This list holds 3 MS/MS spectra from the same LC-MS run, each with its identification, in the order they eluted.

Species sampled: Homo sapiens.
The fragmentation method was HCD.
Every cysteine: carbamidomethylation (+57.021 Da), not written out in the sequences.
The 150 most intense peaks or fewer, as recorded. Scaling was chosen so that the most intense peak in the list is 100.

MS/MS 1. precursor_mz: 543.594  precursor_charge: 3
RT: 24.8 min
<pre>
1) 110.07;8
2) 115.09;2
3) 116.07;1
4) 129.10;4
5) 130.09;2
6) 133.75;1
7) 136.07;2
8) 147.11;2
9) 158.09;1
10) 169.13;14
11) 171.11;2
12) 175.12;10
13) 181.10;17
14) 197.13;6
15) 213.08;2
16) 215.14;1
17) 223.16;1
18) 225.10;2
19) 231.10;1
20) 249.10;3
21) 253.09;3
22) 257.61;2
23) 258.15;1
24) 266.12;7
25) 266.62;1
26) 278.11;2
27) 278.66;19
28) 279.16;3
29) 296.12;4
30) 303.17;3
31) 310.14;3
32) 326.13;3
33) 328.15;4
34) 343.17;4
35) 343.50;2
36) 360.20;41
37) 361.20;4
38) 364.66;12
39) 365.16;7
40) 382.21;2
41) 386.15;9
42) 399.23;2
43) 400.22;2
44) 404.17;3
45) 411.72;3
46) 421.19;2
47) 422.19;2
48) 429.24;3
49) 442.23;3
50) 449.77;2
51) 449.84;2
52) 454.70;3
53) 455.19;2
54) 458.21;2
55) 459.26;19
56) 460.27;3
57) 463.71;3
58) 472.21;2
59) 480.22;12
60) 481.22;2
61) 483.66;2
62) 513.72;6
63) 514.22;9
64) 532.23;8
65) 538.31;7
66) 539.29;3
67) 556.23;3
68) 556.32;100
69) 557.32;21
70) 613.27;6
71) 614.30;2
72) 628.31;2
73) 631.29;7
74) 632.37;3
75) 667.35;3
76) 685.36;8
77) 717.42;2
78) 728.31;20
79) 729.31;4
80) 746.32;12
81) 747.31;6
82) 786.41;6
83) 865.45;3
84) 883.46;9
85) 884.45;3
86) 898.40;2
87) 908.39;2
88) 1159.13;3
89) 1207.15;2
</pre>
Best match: (+42.01)-SHHQVDPTEPVGGAR (confident, 99%)
Monoisotopic mass: 1627.7703 Da; Taxon: Homo sapiens; Observed mass: 1627.760 Da
Interpreted peaks:
y1 175.12
y3 303.17
y4 360.20
y5 459.26
y6 556.32
y6++ 278.66
y7 685.36
y8 786.41
y9 883.46
y9++ 442.23
b3 404.17
b4 532.23
b4++ 266.62
b5 631.29
b6 746.32
y1-NH3 158.09
y4-NH3 343.17
y6-NH3 539.29
y7-H2O 667.35
y9-H2O 865.45
b2-H2O 249.10
b3-H2O 386.15
b4-H2O 514.22
b4-H2O++ 257.61
b5-H2O 613.27
b6-H2O 728.31
b6-H2O++ 364.66
b8-H2O++ 463.71
internal-PV-CO 169.13
internal-PV 197.13
internal-DP 213.08
internal-TE 231.10
internal-HQ 266.12
internal-PTE-H2O 310.14
internal-PTE 328.15
internal-PVGGA 382.21
internal-HQVD 480.22
immonium H 110.07
y6++ M+1 279.16
y4 M+1 361.20
b6-H2O++ M+1 365.16
y5 M+1 460.27
internal-HQVD M+1 481.22
y6 M+1 557.32
b6-H2O M+1 729.31

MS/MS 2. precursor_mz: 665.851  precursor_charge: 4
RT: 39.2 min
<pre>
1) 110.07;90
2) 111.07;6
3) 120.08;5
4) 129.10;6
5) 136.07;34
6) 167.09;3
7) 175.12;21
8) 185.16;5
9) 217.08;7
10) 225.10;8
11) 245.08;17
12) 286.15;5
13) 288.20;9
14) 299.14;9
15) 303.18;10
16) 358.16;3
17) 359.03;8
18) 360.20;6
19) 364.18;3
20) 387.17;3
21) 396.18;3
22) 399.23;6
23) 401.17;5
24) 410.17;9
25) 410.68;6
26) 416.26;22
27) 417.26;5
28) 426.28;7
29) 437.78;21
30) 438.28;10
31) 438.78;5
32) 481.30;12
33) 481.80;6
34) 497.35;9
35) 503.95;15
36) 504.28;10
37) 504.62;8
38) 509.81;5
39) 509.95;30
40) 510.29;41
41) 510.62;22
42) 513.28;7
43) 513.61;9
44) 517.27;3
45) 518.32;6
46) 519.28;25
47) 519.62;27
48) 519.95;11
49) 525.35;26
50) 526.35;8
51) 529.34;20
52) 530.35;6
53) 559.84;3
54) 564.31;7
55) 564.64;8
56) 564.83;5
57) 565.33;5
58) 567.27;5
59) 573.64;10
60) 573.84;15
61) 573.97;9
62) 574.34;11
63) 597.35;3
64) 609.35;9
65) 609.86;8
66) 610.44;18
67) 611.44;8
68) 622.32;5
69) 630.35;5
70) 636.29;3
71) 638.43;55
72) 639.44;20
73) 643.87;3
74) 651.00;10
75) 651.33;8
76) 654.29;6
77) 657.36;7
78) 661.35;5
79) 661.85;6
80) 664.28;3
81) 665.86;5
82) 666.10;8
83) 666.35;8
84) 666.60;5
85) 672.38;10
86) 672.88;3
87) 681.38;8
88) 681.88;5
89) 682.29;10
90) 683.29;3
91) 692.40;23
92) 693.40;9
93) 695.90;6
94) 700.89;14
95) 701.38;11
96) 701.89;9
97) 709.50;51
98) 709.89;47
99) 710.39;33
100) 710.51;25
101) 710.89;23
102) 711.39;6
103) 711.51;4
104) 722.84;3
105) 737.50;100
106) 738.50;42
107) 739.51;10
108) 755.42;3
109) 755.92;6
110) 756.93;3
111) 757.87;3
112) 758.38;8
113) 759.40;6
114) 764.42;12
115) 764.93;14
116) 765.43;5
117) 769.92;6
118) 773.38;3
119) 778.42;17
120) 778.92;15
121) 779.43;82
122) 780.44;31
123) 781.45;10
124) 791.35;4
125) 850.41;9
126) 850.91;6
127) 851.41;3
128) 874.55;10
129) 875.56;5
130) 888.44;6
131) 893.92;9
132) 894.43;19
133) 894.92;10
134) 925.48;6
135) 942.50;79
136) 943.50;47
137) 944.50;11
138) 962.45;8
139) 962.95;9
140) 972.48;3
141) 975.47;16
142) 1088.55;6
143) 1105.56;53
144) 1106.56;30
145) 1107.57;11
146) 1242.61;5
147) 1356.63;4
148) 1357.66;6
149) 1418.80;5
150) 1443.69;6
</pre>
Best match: RLVGVLVHSGQASGGHYYSYIIQR (confident, 99%)
Monoisotopic mass: 2659.3983 Da; Observed mass: 2659.375 Da
Interpreted peaks:
y1 175.12
y2 303.18
y3 416.26
y4 529.34
y5 692.40
y6 779.43
y7 942.50
y8 1105.56
y9 1242.61
y12 1443.69
y13++ 757.87
y15++ 850.41
y16++ 893.92
y17++ 962.45
b4 426.28
b5 525.35
b6 638.43
b7 737.50
b8 874.55
b8++ 437.78
b9++ 481.30
b10++ 509.81
b11++ 573.84
b12++ 609.35
b14++ 681.38
b15++ 709.89
b16++ 778.42
b16+++ 519.28
b17+++ 573.64
y2-NH3 286.15
y3-NH3 399.23
y7-NH3 925.48
b11-H2O++ 564.83
b13-H2O++ 643.87
b14-H2O++ 672.38
b15-H2O++ 700.89
b16-NH3++ 769.92
a5 497.35
a6 610.44
a7 709.50
p-H2O++++ 661.35
p++++ 665.86
internal-HS 225.10
internal-SYI 364.18
internal-HSGQ 410.17
immonium H 110.07
immonium Y 136.07
immonium H M+1 111.07
y3 M+1 417.26
b8++ M+1 438.28
b8++ M+2 438.78
b9++ M+1 481.80
b16+++ M+1 519.62
b16+++ M+2 519.95
b5 M+1 526.35
y4 M+1 530.35
b11-H2O++ M+1 565.33
b17+++ M+1 573.97
b11++ M+1 574.34
b12++ M+1 609.86
a6 M+1 611.44
b6 M+1 639.44
p++++ M+1 666.10
p++++ M+2 666.35
p++++ M+3 666.60
b14-H2O++ M+1 672.88
b14++ M+1 681.88
y5 M+1 693.40
b15-H2O++ M+1 701.38
b15-H2O++ M+2 701.89
b15++ M+1 710.39
a7 M+1 710.51
b15++ M+2 710.89
a7 M+2 711.51
b7 M+1 738.50
b7 M+2 739.51
b16++ M+1 778.92
y6 M+1 780.44
y15++ M+1 850.91
y15++ M+2 851.41
y16++ M+1 894.43
y16++ M+2 894.92
y7 M+1 943.50
y7 M+2 944.50
y17++ M+1 962.95
y8 M+1 1106.56
y8 M+2 1107.57

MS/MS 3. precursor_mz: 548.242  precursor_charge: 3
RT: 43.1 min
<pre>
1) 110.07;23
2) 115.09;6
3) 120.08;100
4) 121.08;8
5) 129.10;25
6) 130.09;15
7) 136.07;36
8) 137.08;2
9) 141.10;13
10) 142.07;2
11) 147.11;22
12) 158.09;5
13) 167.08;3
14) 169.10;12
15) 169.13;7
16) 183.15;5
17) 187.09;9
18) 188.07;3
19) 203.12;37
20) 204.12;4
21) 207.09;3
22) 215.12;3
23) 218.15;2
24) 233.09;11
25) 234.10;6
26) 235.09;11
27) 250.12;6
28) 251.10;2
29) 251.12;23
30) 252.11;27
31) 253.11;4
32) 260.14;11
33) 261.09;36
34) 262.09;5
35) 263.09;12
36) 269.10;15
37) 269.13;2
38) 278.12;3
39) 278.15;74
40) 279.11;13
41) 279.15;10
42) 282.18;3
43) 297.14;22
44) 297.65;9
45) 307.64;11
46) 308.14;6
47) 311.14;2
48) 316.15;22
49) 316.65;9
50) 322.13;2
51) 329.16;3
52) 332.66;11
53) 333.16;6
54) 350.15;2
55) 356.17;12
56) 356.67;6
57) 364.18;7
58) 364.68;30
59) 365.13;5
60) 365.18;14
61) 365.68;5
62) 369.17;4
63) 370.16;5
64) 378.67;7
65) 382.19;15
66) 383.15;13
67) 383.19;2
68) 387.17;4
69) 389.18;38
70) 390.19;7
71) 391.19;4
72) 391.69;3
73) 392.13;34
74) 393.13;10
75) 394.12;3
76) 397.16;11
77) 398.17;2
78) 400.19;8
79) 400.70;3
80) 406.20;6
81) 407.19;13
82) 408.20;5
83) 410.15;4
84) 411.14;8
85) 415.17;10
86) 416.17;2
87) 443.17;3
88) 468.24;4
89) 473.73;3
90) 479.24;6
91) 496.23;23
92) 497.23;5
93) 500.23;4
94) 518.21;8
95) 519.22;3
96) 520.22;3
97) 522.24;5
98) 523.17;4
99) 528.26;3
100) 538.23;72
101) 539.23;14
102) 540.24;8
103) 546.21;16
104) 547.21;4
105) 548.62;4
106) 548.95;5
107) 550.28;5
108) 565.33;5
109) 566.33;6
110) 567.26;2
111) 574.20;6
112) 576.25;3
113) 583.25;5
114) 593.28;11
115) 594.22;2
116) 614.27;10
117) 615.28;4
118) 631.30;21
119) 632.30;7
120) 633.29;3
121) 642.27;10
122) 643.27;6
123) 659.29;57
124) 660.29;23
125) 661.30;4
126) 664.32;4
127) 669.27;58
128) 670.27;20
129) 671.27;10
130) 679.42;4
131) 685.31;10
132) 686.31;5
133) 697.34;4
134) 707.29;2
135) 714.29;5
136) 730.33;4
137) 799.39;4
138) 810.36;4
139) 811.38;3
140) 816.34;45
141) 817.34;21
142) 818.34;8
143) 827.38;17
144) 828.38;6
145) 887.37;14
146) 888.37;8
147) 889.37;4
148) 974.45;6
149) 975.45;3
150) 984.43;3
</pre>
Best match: LMHNYPAFMMEMK (confident, 99%)
Monoisotopic mass: 1641.7176 Da; Taxon: Homo sapiens; Observed mass: 1641.704 Da
Interpreted peaks:
y1 147.11
y2 278.15
y3 407.19
y4 538.23
y5 669.27
y6 816.34
y7 887.37
y8 984.43
b3 382.19
b4 496.23
b5 659.29
b6++ 378.67
b7 827.38
b8 974.45
y1-H2O 129.10
y1-NH3 130.09
y2-H2O 260.14
y3-H2O 389.18
y4-H2O 520.22
b3-H2O 364.18
b5-NH3 642.27
b6-NH3++ 370.16
b7-NH3 810.36
a4 468.24
a5 631.30
a7 799.39
internal-PA-CO 141.10
internal-PA 169.10
internal-ME-CO 233.09
internal-MM-CO 235.09
internal-FM-CO 251.12
internal-HN 252.11
internal-ME 261.09
internal-MM 263.09
internal-MH 269.10
internal-FM 279.11
internal-AFM 350.15
internal-MHN 383.15
internal-MME 392.13
internal-FMM 410.15
internal-HNY 415.17
internal-MMEM 523.17
internal-MHNY 546.21
internal-PAFMME 707.29
immonium H 110.07
immonium F 120.08
immonium Y 136.07
immonium F M+1 121.08
immonium Y M+1 137.08
internal-HN M+1 253.11
internal-ME M+1 262.09
y2 M+1 279.15
b3 M+1 383.19
y3-H2O M+1 390.19
y3-H2O M+2 391.19
internal-MME M+1 393.13
internal-HNY M+1 416.17
b4 M+1 497.23
y4 M+1 539.23
y4 M+2 540.24
internal-MHNY M+1 547.21
a5 M+1 632.30
b5-NH3 M+1 643.27
b5 M+1 660.29
b5 M+2 661.30
y5 M+1 670.27
y6 M+1 817.34
y6 M+2 818.34
b7 M+1 828.38
y7 M+1 888.37
y7 M+2 889.37
b8 M+1 975.45